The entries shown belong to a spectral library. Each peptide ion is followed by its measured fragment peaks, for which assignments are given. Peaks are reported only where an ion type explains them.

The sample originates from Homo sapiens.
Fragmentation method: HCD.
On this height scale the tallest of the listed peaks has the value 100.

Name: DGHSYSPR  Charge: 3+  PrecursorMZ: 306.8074
(110.072, 7) imm. H,(112.088, 2) imm. R-NH3,(136.076, 15) imm. Y,(136.590, 4) y2 2+,(157.109, 3) y1-H2O,(158.093, 5) y1-NH3
(175.120, 40) y1,(195.088, 7) int GH,(254.162, 6) y2-H2O,(255.145, 6) y2-NH3,(272.172, 100) y2,(282.120, 2) a3
(292.103, 2) b3-H2O,(310.115, 4) b3,(359.204, 25) y3,(379.137, 6) b4-H2O,(397.148, 3) b4,(402.195, 2) y7 2+
(522.270, 4) y4,(532.213, 2) a5,(542.201, 7) b5-H2O,(560.212, 4) b5,(591.293, 2) y5-H2O,(609.302, 12) y5
Probability correct: 0.99

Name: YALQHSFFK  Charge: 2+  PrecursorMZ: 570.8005
(110.073, 23) imm. H,(120.082, 54) imm. F,(129.104, 58) y1-H2O,(130.088, 21) y1-NH3,(136.077, 100) imm. Y,(147.115, 28) y1
(157.136, 23) int AL-CO,(185.130, 10) int AL,(207.115, 59) a2,(235.111, 53) b2,(294.185, 11) y2,(372.172, 5) int HSF
(528.288, 12) y4,(665.347, 31) y5,(776.376, 12) y6-NH3,(793.408, 23) y6,(906.497, 35) y7,(977.533, 11) y8
Probability correct: 0.99

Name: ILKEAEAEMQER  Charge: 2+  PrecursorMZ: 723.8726
(175.120, 16) y1,(199.181, 25) a2,(227.176, 5) b2,(242.187, 9) int LK,(355.272, 4) b3,(371.230, 3) int LKE
(466.301, 3) b4-H2O,(484.314, 19) b4,(555.355, 9) b5,(563.264, 14) y4,(602.272, 3) y10-NH3 2+,(610.785, 100) y10 2+
(667.326, 24) y11 2+,(692.309, 11) y5,(714.864, 4) prec-H2O 2+,(763.340, 24) y6,(884.476, 3) b8,(892.389, 33) y7
(963.426, 68) y8,(1074.451, 6) y9-H2O,(1092.469, 78) y9,(1220.567, 29) y10
Probability correct: 0.99

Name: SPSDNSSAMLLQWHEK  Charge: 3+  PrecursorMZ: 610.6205
(110.072, 15) imm. H,(129.102, 13) y1-H2O,(130.086, 9) y1-NH3,(147.113, 14) y1,(157.097, 59) a2,(185.092, 43) b2
(242.150, 9) int LQ,(258.145, 16) y2-H2O,(267.108, 18) int HE,(276.156, 16) y2,(324.145, 18) int WH,(355.669, 9) y5-NH3 2+
(413.214, 49) y3,(414.161, 10) int PSDN,(420.722, 10) y6 2+,(477.264, 9) y7 2+,(501.195, 13) b5,(581.610, 12) y15 3+
(581.944, 18) y15 3+ M+1,(588.224, 10) b6,(599.294, 60) y4,(709.345, 20) y5-H2O,(727.351, 57) y5,(729.261, 20) b8-NH3
(746.295, 28) b8,(840.435, 100) y6,(859.325, 14) b9-H2O,(860.310, 23) b9-NH3,(877.332, 24) b9,(953.519, 47) y7
(990.417, 9) b10,(1084.558, 18) y8,(1085.560, 23) y8 M+1,(1155.596, 11) y9
Probability correct: 0.98